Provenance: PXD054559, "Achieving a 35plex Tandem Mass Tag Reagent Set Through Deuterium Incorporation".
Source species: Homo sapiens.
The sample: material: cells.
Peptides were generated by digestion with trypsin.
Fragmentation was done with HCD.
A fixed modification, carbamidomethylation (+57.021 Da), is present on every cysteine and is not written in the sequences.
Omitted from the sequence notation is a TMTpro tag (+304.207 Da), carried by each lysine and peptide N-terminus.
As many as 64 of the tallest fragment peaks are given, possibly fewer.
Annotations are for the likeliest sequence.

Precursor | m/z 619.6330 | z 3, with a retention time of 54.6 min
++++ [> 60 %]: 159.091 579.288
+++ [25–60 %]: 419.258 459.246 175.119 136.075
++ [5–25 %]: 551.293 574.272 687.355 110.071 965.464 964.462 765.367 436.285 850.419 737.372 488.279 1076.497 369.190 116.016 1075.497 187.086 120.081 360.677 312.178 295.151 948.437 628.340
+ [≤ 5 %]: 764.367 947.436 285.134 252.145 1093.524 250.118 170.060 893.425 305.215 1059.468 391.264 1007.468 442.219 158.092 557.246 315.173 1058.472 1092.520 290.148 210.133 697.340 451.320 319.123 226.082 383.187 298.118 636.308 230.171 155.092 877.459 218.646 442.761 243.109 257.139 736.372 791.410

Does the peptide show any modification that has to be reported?
No modifications to list.

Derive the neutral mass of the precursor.
With 1.00728 as the proton mass, (m/z − 1.00728) × 3 = 1855.877 Da.

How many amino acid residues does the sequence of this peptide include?
It contains 11 residues.

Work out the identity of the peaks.
- 159.09: imm. W
- 579.29: b2
- 419.26: b1
- 459.25: y3
- 175.12: y1
- 136.08: imm. Y
- 551.29: a2
- 574.27: y4
- 687.36: y5
- 110.07: imm. H
- 964.46: y7
- 765.37: b3
- 850.42: y6
- 737.37: a3
- 1076.50: y8-NH3 isotope
- 1075.50: y8-NH3
- 120.08: imm. F
- 312.18: y2
- 295.15: y2-NH3
- 948.44: y7-NH3 isotope
- 947.44: y7-NH3
- 285.13: FH internal
- 893.43: b4
- 305.22: intact tag
- 391.26: a1
- 1007.47: b5
- 442.22: y3-NH3
- 158.09: y1-NH3
- 557.25: y4-NH3
- 1092.52: y8
- 243.11: QN internal
- 257.14: FH-CO internal

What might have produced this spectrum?
NCWQNYLDFHR
Est. probability: 99%